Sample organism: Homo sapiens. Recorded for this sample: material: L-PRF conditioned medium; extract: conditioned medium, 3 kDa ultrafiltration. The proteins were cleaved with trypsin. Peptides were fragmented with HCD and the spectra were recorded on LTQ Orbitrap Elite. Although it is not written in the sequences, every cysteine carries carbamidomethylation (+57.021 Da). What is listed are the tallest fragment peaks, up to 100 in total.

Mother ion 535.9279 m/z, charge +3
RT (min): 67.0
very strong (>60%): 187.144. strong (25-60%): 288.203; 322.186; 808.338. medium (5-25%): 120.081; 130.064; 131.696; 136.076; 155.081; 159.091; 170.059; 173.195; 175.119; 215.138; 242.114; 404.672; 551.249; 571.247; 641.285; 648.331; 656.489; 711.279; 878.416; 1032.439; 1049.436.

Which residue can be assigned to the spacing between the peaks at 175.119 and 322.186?
The difference is 147.067, which corresponds to phenylalanine (F), residue mass 147.068.

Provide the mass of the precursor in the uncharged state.
Applying (m/z − 1.00728) × 3 yields 1604.762 Da.

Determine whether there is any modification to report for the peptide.
Modifications to report: none.

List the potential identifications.
TITLQPGSPCNDFR
Estimated probability: 99%
Also possible: none

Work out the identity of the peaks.
y1 = 175.12, y2 = 322.19, y4 = 551.25, y5 = 711.28, y6 = 808.34, y6^2+ = 404.67, y9 = 1049.44, b2 = 215.14, a2 = 187.14, internal PG = 155.08, internal PGS = 242.11, imm. F = 120.08